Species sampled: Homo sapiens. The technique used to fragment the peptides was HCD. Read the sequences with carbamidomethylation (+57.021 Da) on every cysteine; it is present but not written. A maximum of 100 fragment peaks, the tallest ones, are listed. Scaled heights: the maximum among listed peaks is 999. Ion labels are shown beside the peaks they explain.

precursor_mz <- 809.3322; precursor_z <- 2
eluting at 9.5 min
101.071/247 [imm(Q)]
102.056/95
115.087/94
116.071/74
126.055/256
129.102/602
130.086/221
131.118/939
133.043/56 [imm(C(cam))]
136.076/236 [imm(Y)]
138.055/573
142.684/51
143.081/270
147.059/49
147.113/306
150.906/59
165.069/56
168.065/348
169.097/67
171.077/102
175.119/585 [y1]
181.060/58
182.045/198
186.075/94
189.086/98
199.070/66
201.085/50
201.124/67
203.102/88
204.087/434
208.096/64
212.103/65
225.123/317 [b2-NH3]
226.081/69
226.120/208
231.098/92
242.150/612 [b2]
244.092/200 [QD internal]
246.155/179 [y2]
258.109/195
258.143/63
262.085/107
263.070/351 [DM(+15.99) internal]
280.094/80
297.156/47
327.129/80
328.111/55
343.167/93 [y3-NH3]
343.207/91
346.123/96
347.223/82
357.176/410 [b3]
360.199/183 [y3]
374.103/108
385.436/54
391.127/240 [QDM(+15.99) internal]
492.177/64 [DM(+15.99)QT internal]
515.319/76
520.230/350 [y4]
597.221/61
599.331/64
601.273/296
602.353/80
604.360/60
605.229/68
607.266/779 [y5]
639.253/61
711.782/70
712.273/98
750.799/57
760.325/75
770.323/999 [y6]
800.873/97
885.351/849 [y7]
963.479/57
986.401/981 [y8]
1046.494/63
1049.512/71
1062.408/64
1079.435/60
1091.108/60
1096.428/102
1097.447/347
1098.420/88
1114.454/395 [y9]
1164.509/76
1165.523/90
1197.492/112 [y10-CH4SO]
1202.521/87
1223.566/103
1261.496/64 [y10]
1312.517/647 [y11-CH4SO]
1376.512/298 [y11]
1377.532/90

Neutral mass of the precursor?
Neutral mass = 2 × (m/z − 1.00728) = 1616.650 Da.

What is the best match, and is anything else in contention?
LQDM(+15.99)QTDYSCNAR - very strong, 99%